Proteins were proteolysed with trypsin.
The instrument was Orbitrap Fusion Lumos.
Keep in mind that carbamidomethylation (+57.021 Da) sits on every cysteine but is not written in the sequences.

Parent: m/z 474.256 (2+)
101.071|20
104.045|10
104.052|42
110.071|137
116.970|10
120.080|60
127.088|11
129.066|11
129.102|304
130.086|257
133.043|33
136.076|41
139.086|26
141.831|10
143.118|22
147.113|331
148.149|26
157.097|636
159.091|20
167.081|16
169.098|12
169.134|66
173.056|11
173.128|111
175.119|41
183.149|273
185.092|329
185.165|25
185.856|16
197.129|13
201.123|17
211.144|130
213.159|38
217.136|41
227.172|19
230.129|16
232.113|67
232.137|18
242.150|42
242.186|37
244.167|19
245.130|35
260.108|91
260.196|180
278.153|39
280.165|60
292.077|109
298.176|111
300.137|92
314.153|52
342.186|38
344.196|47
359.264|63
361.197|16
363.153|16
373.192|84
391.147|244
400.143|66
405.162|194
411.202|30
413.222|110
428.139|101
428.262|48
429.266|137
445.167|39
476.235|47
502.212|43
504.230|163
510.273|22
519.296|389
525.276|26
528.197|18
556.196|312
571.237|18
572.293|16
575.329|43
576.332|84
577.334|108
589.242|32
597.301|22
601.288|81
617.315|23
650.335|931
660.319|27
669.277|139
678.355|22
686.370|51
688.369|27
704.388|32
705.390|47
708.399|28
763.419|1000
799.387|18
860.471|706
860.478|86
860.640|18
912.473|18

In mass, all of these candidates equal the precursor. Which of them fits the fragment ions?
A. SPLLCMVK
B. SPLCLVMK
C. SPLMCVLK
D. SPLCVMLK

Selected: C, SPLMCVLK. Matched b and y ions by option: 6 for A, 7 for B, 10 for C and 7 for D.

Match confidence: 99%
Fragment assignments: 763.419 [y6], 650.335 [y5], 860.471 [y7], 157.097 [a2], 519.296 [y4], 147.113 [y1], 185.092 [b2], 129.102 [y1-H2O], 183.149 [int(PL-CO)], 130.086 [y1-NH3], 391.147 [int(MCV)], 405.162 [int(LMC)], 260.196 [y2], 504.230 [int(LMCV)], 211.144 [int(PL)], 298.176 [b3], 292.077 [int(MC)], 260.108 [int(CV)], 373.192 [int(CVL)], 232.113 [int(CV-CO)], 359.264 [y3], 280.165 [b3-H2O], 502.212 [int(PLMC)], 104.052 [imm. M], 217.136 [int(LM-CO)], 342.186 [int(PLM)], 213.159 [int(VL)], 242.186 [y2-H2O], 245.130 [int(LM)], 133.043 [imm. C(cam)], 589.242 [b5], 411.202 [b4-H2O], 185.165 [int(VL-CO)], 571.237 [b5-H2O], 167.081 [b2-H2O]